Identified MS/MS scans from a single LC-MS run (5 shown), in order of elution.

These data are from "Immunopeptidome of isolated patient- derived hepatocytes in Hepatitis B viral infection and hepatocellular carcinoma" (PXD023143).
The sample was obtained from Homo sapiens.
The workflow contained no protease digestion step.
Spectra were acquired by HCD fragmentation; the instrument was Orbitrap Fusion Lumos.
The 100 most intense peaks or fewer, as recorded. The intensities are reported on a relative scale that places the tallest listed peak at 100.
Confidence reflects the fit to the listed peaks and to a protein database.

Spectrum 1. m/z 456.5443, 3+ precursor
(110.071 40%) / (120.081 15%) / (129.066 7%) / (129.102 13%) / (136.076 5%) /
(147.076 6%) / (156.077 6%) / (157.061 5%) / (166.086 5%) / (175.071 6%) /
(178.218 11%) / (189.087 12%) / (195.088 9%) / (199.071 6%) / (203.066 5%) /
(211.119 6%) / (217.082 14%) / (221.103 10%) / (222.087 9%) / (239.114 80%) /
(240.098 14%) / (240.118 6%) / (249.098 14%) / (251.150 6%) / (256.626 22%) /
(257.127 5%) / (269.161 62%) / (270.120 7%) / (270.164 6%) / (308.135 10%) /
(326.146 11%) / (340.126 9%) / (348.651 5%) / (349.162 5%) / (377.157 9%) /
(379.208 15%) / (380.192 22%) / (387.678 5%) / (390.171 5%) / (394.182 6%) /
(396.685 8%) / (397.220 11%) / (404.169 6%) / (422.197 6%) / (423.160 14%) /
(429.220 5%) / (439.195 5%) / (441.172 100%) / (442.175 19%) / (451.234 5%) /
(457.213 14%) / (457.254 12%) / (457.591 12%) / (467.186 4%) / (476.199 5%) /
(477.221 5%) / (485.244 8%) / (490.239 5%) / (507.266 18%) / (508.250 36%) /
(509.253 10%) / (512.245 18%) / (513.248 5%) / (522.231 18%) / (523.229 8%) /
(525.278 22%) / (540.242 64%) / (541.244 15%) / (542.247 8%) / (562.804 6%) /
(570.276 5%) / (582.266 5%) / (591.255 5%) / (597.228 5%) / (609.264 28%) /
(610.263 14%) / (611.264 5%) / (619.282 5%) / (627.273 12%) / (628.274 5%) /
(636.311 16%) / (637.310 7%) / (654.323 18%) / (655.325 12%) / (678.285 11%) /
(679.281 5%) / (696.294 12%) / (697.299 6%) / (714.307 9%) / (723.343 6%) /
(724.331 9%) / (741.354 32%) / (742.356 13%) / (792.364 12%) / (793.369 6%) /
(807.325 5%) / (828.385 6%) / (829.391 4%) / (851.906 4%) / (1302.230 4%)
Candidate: THSDVSSEQQHL (99%)
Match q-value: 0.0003; Protein: Glucocorticoid receptor (NR3C1, P04150)
Fragment ions:
269.161 → y2
397.220 → y3
525.278 → y4
654.323 → y5
741.354 → y6
828.385 → y7
239.114 → b2
326.146 → b3
441.172 → b4
540.242 → b5
627.273 → b6
714.307 → b7
251.150 → y2-H2O
379.208 → y3-H2O
380.192 → y3-NH3
507.266 → y4-H2O
508.250 → y4-NH3
636.311 → y5-H2O
723.343 → y6-H2O
724.331 → y6-NH3
221.103 → b2-H2O
308.135 → b3-H2O
423.160 → b4-H2O
522.231 → b5-H2O
609.264 → b6-H2O
696.294 → b7-H2O
348.651 → b7-H2O 2+
211.119 → a2
512.245 → a5
147.076 → internal-SS-CO
157.061 → internal-SS-H2O
175.071 → internal-SS
189.087 → internal-SE-CO
199.071 → internal-SE-H2O
203.066 → internal-SD
217.082 → internal-SE
340.126 → internal-HSD
394.182 → internal-QQH
439.195 → internal-HSDV
523.229 → internal-EQQH
110.071 → Imm-H
240.118 → b2 iso1
270.164 → y2 iso1
442.175 → b4 iso1
509.253 → y4-NH3 iso1
513.248 → a5 iso1
541.244 → b5 iso1
542.247 → b5 iso2
610.263 → b6-H2O iso1
611.264 → b6-H2O iso2
628.274 → b6 iso1
637.310 → y5-H2O iso1
655.325 → y5 iso1
697.299 → b7-H2O iso1
742.356 → y6 iso1
829.391 → y7 iso1

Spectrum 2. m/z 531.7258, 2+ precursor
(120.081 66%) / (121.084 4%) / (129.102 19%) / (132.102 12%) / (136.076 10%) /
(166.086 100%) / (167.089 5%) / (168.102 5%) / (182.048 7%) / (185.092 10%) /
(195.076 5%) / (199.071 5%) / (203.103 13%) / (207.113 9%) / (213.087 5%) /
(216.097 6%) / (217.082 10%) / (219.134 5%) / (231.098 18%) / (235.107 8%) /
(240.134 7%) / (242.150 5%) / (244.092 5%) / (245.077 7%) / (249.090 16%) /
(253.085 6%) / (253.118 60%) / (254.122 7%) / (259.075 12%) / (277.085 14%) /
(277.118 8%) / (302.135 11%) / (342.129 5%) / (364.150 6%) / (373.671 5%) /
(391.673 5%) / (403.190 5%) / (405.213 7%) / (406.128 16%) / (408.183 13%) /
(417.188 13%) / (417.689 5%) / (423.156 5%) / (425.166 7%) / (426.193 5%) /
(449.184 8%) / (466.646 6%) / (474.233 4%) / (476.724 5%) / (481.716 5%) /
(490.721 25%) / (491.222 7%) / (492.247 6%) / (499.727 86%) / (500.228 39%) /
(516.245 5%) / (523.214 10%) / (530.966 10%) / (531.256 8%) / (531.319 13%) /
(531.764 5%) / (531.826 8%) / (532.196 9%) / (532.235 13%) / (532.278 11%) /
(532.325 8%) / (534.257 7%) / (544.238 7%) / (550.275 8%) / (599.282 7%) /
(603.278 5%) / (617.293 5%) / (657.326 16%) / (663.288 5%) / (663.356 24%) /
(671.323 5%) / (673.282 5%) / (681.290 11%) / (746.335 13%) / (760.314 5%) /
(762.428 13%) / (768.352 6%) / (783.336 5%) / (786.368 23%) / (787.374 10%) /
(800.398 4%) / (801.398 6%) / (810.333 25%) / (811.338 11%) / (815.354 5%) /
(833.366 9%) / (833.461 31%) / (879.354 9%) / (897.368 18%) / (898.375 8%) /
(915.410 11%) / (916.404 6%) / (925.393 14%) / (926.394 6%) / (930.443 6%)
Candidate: M[+15.9949]EEKFESF (99%)
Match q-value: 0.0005; Protein: Extracellular matrix protein 2 (ECM2, O94769)
Fragment ions:
166.086 → y1
253.118 → y2
657.326 → y5
786.368 → y6
915.410 → y7
277.085 → b2
406.128 → b3
681.290 → b5
810.333 → b6
897.368 → b7
449.184 → b7 2+
235.107 → y2-H2O
364.150 → y3-H2O
768.352 → y6-H2O
213.087 → b2-CH4SO
259.075 → b2-H2O
342.129 → b3-CH4SO
617.293 → b5-CH4SO
746.335 → b6-CH4SO
833.366 → b7-CH4SO
879.354 → b7-H2O
249.090 → a2
499.727 → parent-CH4SO 2+
523.214 → parent-NH3 2+
199.071 → internal-ES-H2O
217.082 → internal-ES
277.118 → internal-FE
405.213 → internal-EKF
492.247 → internal-KFES
534.257 → internal-EEKF
120.081 → Imm-F
121.084 → Imm-F iso1
167.089 → y1 iso1
254.122 → y2 iso1
500.228 → parent-CH4SO 2+ iso1
787.374 → y6 iso1
811.338 → b6 iso1
898.375 → b7 iso1

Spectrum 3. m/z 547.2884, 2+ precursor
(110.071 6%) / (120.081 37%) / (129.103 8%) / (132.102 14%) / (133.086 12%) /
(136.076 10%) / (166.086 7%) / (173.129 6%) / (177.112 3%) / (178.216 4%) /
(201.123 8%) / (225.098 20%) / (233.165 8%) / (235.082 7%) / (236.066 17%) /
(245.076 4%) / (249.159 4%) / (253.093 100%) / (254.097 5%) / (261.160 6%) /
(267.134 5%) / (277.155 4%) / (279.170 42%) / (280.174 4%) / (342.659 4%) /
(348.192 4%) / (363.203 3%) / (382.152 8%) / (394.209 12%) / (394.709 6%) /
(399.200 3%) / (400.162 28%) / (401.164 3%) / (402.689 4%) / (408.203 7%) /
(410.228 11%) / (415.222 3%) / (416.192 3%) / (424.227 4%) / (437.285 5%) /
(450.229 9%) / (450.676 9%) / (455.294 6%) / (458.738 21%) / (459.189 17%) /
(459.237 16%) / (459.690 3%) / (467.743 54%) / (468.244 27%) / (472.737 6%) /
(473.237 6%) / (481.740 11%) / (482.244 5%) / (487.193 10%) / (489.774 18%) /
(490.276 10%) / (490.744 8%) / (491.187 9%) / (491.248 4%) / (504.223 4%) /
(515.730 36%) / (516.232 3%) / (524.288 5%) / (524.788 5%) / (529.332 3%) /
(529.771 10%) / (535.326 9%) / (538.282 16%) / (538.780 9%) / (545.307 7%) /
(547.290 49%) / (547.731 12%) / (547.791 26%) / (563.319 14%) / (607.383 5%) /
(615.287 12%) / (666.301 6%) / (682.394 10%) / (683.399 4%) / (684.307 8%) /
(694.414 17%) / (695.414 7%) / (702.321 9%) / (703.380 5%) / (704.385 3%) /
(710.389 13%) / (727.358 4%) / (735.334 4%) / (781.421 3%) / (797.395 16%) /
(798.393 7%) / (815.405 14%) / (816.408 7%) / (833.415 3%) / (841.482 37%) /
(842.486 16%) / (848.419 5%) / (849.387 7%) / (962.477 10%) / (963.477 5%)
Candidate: DHFSKSLFL (99%)
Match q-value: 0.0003; Protein: Peroxisomal acyl-coenzyme A oxidase 3 (ACOX3, O15254)
Fragment ions:
132.102 → y1
279.170 → y2
607.383 → y5
694.414 → y6
841.482 → y7
489.774 → y8 2+
253.093 → b2
400.162 → b3
487.193 → b4
615.287 → b5
702.321 → b6
815.405 → b7
408.203 → b7 2+
962.477 → b8
481.740 → b8 2+
261.160 → y2-H2O
235.082 → b2-H2O
382.152 → b3-H2O
684.307 → b6-H2O
342.659 → b6-H2O 2+
797.395 → b7-H2O
399.200 → b7-H2O 2+
472.737 → b8-H2O 2+
225.098 → a2
538.282 → parent-H2O 2+
547.290 → parent 2+
173.129 → internal-SL-CO
201.123 → internal-SL
348.192 → internal-SLF
363.203 → internal-FSK
110.071 → Imm-H
120.081 → Imm-F
254.097 → b2 iso1
280.174 → y2 iso1
401.164 → b3 iso1
473.237 → b8-H2O 2+ iso1
482.244 → b8 2+ iso1
490.276 → y8 2+ iso1
538.780 → parent-H2O 2+ iso1
547.791 → parent 2+ iso1
695.414 → y6 iso1
798.393 → b7-H2O iso1
816.408 → b7 iso1
842.486 → y7 iso1
963.477 → b8 iso1

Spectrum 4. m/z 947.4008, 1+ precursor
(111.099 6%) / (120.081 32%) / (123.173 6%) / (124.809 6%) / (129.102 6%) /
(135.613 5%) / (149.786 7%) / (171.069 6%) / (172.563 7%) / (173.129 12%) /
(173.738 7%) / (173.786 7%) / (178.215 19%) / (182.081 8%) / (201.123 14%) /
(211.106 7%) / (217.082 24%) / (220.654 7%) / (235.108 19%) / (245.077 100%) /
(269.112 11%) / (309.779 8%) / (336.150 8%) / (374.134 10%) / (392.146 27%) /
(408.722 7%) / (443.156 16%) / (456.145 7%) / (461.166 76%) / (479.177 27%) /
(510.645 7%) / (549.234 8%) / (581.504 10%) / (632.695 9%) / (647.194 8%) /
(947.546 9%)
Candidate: DEFSISSY (99%)
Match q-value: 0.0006; Protein: Probable E3 ubiquitin-protein ligase MID2 (MID2, Q9UJV3)
Fragment ions:
182.081 → y1
269.112 → y2
245.077 → b2
392.146 → b3
479.177 → b4
461.166 → b4-H2O
217.082 → a2
173.129 → internal-SI-CO
201.123 → internal-SI
235.108 → internal-FS
120.081 → Imm-F

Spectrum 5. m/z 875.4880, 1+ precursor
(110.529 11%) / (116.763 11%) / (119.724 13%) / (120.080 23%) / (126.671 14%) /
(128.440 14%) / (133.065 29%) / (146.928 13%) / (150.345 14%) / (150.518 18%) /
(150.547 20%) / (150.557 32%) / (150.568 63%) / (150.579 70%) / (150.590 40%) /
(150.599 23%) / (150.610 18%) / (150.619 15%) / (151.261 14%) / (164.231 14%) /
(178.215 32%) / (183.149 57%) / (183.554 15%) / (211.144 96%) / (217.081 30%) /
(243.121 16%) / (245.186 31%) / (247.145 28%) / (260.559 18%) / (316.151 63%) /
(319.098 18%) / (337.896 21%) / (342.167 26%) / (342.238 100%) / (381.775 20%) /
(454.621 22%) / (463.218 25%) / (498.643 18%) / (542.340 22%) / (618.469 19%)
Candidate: SEVFAPLL (99%)
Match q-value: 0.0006; Protein: Transcription factor E2F4 (E2F4, Q16254)
Fragment ions:
245.186 → y2
342.238 → y3
217.081 → b2
316.151 → b3
463.218 → b4
120.080 → Imm-F